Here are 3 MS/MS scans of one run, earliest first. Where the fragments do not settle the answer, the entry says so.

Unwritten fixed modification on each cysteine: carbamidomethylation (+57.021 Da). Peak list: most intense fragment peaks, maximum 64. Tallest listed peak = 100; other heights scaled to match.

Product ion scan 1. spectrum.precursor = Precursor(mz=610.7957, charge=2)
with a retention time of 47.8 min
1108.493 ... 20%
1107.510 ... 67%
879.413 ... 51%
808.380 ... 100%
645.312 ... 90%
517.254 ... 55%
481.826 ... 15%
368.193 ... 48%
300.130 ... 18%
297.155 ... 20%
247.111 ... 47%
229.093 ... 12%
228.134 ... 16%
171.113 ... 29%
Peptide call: VQNAYGAEQIQ
Confidence: 98%
Assignments: y4 at 517.254, y6 at 645.312, y7 at 808.380, y8 at 879.413, b2 at 228.134

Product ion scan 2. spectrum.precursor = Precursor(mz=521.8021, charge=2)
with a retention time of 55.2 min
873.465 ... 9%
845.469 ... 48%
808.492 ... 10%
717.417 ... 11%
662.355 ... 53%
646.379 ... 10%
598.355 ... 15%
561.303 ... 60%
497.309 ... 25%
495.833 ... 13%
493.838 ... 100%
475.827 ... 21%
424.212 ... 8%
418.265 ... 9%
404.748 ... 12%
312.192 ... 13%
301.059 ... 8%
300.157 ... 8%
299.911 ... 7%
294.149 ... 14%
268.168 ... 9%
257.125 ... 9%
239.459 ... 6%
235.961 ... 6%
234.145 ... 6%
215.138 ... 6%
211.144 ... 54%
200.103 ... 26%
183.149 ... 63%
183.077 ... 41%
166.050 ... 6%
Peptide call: AVPLTPAVM(ox)K
Confidence: 70%
Assignments: y2 at 294.149, y5 at 561.303, y6 at 662.355, b3 at 268.168, y5-CH4SO at 497.309, y6-CH4SO at 598.355, y8-CH4SO at 808.492

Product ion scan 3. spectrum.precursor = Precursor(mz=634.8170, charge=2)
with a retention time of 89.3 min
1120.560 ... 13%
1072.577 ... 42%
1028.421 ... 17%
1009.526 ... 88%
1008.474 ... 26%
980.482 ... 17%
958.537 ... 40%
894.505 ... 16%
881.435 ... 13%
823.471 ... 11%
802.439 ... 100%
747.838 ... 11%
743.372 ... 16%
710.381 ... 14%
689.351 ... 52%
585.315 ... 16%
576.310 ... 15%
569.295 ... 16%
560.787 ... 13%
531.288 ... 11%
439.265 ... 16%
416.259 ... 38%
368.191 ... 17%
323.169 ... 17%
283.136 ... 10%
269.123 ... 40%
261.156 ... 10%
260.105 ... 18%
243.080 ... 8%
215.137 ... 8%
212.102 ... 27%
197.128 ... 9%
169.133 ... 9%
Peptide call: no confident match

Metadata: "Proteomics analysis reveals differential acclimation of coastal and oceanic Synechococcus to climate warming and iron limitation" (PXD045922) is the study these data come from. The sample: organism: Synechococcus sp; material: cells; medium: Aquil synthetic seawater. Digest: trypsin. Recorded on Q Exactive.